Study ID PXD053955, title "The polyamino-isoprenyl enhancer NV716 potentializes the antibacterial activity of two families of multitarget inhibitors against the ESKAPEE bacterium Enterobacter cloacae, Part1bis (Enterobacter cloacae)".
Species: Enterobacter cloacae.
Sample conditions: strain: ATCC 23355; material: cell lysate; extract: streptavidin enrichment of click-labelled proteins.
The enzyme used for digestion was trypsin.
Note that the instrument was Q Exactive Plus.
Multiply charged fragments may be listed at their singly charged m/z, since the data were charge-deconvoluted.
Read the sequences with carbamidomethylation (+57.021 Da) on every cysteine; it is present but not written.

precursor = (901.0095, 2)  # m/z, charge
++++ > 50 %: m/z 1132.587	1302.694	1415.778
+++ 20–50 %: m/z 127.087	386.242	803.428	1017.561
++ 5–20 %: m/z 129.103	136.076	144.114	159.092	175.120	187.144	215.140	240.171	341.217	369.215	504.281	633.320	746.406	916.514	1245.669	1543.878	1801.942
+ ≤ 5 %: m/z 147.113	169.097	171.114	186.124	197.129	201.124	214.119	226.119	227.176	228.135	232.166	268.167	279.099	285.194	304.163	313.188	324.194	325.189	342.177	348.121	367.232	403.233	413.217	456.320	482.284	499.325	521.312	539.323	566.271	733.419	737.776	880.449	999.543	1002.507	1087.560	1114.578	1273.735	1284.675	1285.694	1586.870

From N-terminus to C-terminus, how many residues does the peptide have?
Peptide length = 16 residues.

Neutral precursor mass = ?
1800.004 Da. Working: subtract the proton mass 1.00728 from the m/z, then multiply by 2.

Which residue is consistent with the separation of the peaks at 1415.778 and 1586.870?
The separation is 171.092, consistent with lysine (K) with carbamylation at residue mass 171.101.

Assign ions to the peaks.
175.120 -> y1, 304.163 -> y2, 403.233 -> y3, 504.281 -> y4, 633.320 -> y5, 746.406 -> y6, 803.428 -> y7, 916.514 -> y8, 1017.561 -> y9, 1132.587 -> y10, 1245.669 -> y11, 1302.694 -> y12, 1415.778 -> y13, 1586.870 -> y14, 215.140 -> b2, 386.242 -> b3, 499.325 -> b4, 999.543 -> y9-H2O, 1114.578 -> y10-H2O, 1284.675 -> y12-H2O, 197.129 -> b2-H2O, 369.215 -> b3-NH3, 539.323 -> b5-NH3, 187.144 -> a2, 171.114 -> int. LG, 201.124 -> int. TV, 285.194 -> int. LK(carb), 1285.694 -> y12-H2O+i

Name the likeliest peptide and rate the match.
TLK(carb)LGLDTLGIETVER (0.90)

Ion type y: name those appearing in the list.
y1, y2, y3, y4, y5, y6, y7, y8, y9, y10, y11, y12, y13 and y14.

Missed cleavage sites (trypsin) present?
No missed cleavages.

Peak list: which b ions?
b2, b3 and b4.